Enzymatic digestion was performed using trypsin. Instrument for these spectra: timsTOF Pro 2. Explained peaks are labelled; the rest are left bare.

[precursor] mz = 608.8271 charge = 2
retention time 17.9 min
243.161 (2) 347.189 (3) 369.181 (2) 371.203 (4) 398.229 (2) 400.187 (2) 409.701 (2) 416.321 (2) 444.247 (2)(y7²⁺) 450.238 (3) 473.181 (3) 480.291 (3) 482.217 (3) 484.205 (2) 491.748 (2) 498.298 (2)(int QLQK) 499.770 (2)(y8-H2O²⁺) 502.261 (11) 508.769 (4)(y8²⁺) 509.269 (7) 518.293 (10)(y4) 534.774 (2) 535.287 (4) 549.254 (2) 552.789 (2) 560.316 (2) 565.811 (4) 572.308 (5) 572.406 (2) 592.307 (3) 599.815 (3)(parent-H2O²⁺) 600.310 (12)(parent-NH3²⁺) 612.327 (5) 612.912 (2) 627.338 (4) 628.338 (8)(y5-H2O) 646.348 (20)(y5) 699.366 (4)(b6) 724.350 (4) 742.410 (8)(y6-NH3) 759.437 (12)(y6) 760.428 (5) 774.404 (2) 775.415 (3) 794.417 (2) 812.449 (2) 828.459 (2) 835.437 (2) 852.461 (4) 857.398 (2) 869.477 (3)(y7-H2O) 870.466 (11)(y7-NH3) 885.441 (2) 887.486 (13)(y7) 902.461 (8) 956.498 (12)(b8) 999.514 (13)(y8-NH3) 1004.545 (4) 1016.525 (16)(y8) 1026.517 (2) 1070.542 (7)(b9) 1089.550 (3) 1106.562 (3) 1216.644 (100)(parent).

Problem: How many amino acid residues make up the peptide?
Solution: It has 10 residues.

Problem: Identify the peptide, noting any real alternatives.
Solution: SLEQLQKENK
P(correct): 0.99
Close rivals: nothing close